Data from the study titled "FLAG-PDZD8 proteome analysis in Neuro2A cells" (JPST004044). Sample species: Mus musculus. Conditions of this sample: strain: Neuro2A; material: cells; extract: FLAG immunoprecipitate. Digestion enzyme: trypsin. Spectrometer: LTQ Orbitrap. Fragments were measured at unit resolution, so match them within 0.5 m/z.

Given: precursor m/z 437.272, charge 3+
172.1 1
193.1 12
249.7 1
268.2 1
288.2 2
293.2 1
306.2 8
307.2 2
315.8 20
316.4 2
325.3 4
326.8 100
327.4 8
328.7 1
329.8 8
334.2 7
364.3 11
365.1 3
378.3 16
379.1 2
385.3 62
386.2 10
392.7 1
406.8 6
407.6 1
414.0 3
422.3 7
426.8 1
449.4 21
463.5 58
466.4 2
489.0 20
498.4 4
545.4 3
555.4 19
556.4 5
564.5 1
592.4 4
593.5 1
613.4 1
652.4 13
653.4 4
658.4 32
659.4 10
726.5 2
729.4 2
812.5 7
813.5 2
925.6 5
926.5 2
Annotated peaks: 288.2 y2; 385.3 y3; 498.4 y4; 555.4 y5; 652.4 y6; 326.8 y6++; 489.0 y9++; 545.4 y10++; 364.3 y10+++; 334.2 b2; 658.4 b5; 329.8 b5++; 378.3 b6++; 812.5 b7; 406.8 b7++; 925.6 b8; 463.5 b8++; 193.1 a1; 306.2 a2; 386.2 y3 13C; 556.4 y5 13C; 653.4 y6 13C; 659.4 b5 13C; 813.5 b7 13C; 926.5 b8 13C
Leading candidate: (cam)-YLKPVPGLPLR (confidence 80%)